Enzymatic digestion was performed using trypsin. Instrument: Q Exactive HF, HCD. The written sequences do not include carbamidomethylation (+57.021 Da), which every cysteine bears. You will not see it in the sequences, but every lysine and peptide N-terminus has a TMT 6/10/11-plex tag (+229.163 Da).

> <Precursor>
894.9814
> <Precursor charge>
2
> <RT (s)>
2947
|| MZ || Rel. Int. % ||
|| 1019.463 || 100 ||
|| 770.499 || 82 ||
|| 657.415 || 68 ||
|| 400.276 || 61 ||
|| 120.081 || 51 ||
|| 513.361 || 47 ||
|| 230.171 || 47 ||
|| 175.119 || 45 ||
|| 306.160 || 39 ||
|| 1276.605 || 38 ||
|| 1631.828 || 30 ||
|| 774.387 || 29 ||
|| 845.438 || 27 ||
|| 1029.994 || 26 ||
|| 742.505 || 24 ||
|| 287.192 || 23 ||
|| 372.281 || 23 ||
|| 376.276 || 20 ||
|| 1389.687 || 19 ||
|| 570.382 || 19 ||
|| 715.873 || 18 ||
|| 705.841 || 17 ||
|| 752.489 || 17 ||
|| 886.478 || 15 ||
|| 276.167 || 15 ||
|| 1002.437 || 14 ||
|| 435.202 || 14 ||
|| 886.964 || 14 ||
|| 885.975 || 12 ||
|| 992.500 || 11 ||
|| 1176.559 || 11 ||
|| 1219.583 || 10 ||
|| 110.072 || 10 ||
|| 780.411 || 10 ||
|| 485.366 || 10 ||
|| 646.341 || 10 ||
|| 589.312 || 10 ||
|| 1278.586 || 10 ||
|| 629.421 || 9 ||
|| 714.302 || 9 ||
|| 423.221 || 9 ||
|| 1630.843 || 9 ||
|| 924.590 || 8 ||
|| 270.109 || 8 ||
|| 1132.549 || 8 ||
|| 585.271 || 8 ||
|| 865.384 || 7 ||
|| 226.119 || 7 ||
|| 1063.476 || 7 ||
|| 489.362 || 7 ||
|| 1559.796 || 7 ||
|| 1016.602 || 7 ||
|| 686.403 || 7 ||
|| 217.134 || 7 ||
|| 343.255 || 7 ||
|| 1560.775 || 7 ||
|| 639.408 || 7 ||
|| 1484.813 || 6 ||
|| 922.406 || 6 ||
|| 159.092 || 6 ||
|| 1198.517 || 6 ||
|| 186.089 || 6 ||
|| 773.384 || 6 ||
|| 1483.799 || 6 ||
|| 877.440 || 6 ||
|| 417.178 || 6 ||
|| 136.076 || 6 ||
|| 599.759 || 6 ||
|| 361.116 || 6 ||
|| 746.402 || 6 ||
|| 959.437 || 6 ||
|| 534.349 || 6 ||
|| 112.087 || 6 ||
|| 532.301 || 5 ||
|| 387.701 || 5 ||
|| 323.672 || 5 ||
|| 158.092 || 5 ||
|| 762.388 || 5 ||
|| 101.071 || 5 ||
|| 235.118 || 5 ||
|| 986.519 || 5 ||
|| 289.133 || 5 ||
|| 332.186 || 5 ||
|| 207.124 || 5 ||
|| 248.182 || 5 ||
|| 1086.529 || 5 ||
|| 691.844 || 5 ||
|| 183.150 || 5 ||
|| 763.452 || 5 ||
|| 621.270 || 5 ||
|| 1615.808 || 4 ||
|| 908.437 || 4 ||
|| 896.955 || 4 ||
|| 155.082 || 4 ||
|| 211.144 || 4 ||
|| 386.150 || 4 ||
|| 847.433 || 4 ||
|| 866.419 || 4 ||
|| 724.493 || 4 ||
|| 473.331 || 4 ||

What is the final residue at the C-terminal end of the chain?
Arginine [R].

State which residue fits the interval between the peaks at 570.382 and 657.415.
Measured gap 87.033 versus residue mass 87.032: a match to serine (S).

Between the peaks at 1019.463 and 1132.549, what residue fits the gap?
The gap is 113.086, which matches leucine or isoleucine (L/I), residue mass 113.084.

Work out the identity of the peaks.
y1 (175.119) | y2 (306.160) | y3 (435.202) | y5 (621.270) | y7 (865.384) | y8 (922.406) | y9 (1019.463) | y10 (1132.549) | y11 (1219.583) | y12 (1276.605) | y13 (1389.687) | b1 (287.192) | b2 (400.276) | b3 (513.361) | b4 (570.382) | b5 (657.415) | b6 (770.499) | b13 (1483.799) | y1-NH3 (158.092) | y2-NH3 (289.133) | y9-NH3 (1002.437) | b5-H2O (639.408) | b6-H2O (752.489) | a2 (372.281) | a3 (485.366) | a5 (629.421) | a6 (742.505) | prec-H2O^2+ (885.975) | internal PG (155.082) | internal IP-CO (183.150) | internal IP (211.144) | internal PGPFGE (585.271) | Imm-R-NH3 (112.087) | Imm-F (120.081) | tag ion (230.171) | prec-H2O^2+ iso1 (886.478) | b13 iso1 (1484.813)

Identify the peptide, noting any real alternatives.
GLIGSIPGPFGEEMR
Reliability: 0.99

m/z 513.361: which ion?
The peak at m/z 513.361 comes from b3, that is, the first 3 residues (GLI), charge 1+.